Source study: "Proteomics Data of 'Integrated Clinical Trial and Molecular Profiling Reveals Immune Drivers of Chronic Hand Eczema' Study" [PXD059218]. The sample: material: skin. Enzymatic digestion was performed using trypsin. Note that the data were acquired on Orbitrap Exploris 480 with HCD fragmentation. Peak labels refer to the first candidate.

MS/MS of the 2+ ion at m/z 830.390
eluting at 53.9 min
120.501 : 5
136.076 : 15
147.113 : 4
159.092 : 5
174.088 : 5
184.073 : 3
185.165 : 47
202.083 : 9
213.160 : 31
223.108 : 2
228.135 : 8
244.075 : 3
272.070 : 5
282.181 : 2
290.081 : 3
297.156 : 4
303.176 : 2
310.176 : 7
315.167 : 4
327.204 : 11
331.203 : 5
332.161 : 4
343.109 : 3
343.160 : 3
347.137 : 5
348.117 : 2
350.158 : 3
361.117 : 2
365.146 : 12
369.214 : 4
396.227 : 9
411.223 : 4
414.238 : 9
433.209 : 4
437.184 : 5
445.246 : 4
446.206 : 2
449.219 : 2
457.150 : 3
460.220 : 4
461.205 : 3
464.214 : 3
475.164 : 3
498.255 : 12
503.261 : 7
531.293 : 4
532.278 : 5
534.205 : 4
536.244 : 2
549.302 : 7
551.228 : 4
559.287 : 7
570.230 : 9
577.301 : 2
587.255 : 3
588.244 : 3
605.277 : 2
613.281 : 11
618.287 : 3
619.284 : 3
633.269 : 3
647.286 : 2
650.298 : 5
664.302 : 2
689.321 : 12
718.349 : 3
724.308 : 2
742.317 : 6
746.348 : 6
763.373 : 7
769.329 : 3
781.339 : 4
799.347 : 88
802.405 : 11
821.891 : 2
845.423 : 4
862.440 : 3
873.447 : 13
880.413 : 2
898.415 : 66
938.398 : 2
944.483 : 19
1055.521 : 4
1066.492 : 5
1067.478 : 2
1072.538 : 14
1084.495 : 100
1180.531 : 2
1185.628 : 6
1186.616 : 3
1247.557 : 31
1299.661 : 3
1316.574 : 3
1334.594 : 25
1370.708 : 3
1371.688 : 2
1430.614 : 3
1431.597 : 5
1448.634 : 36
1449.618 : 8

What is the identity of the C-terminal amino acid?
Arginine (R).

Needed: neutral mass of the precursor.
Result 1658.765 Da; calc: (m/z − 1.00728) × 2.

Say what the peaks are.
y(2)+ (303.176), y(4)+ (503.261), y(5)+ (618.287), y(6)+ (689.321), y(7)+ (802.405), y(8)+ (873.447), y(9)+ (944.483), y(10)+ (1072.538), y(11)+ (1185.628), y(12)+ (1299.661), y(13)+ (1370.708), b(2)+ (290.081), b(3)+ (361.117), b(4)+ (475.164), b(5)+ (588.244), y(10)-NH3+ (1055.521), b(2)-H2O+ (272.070), b(3)-H2O+ (343.109), b(4)-H2O+ (457.150), b(5)-H2O+ (570.230), b(7)-H2O+ (769.329), p-NH3++ (821.891)

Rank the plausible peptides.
{"Q[+0.9840]C[+57.0215]ANLQAAIADAEQR": 0.99}

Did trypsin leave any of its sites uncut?
None were missed.

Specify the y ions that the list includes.
y2, y4, y5, y6, y7, y8, y9, y10, y11, y12 and y13.